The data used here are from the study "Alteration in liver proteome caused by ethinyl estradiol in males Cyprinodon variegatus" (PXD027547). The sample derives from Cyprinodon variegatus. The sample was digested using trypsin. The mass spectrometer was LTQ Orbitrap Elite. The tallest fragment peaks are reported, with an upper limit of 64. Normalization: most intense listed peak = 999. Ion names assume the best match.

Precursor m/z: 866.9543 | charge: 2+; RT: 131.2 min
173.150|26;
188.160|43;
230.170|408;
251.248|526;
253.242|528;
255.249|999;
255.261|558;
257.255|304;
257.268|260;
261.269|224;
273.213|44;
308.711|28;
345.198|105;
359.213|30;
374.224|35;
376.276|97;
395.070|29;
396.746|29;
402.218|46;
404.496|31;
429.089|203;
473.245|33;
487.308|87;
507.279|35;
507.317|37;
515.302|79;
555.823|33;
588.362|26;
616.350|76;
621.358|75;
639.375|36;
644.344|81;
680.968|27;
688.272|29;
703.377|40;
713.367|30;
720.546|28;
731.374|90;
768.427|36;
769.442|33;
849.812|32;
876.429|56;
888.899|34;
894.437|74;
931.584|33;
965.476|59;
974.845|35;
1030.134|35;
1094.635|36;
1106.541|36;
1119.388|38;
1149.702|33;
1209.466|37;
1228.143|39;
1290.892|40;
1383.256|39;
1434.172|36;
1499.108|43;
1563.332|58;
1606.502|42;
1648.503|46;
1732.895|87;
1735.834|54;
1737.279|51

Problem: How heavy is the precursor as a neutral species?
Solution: 1731.894 Da, from (m/z − 1.00728) × 2.

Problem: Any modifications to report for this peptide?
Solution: Yes, report a TMT 6/10/11-plex tag on the N-terminus, deamidation on N1 and a TMT 6/10/11-plex tag on K11.

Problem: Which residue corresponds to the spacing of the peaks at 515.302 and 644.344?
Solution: The two peaks differ by 129.042; this matches glutamate (E), residue mass 129.043.

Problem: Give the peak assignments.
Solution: intact tag = 230.170, b1 = 345.198, a2 = 374.224, y1 = 376.276, b2 = 402.218, a3 = 487.308, y2 = 507.317, b3 = 515.302, a4 = 616.350, y3 = 621.358, b4 = 644.344, a5 = 703.377, b5-H2O = 713.367, b5 = 731.374, y4 = 768.427, b6-H2O = 876.429, b6 = 894.437, b7 = 965.476, parent = 1732.895

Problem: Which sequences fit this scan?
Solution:
#1 (+229.16)-N(+0.98)GLESYAFNMK(+229.16), high

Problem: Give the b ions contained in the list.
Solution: b1, b2, b3, b4, b5, b6 and b7.

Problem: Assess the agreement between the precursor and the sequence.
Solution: Calculated m/z: 866.9527; error: +1.9 ppm.